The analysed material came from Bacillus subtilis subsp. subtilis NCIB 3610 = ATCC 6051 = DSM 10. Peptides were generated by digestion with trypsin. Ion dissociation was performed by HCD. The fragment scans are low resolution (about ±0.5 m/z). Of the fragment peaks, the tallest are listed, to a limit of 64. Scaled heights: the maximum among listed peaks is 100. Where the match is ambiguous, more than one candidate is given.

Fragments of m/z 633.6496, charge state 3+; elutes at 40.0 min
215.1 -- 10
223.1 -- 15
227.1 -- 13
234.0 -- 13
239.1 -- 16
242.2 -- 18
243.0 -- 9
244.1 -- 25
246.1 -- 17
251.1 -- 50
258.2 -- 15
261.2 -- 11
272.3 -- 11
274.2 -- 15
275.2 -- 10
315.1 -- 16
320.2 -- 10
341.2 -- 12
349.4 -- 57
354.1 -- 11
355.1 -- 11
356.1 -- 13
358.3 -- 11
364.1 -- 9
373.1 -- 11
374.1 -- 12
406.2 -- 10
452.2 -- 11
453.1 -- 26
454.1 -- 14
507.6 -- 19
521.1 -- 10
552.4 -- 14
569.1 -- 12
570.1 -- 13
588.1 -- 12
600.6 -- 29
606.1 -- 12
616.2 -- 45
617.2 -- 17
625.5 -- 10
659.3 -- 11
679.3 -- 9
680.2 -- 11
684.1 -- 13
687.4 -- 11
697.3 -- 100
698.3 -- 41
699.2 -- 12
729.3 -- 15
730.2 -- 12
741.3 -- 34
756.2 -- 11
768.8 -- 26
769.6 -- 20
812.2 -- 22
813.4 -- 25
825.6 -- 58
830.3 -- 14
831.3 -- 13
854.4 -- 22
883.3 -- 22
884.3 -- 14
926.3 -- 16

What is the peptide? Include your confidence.
HTDVYLTWGEPPEQVK (99%)

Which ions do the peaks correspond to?
697.3: y6, 349.4: y6^2+, 616.2: b5, 698.3: y6 isotope, 453.1: b4, 883.3: y8, 617.2: b5 isotope, 246.1: y2, 239.1: b2, 729.3: b6, 830.3: b7, 884.3: y8 isotope, 227.1: b4^2+, 374.1: y3, 354.1: b3, 679.3: y6-18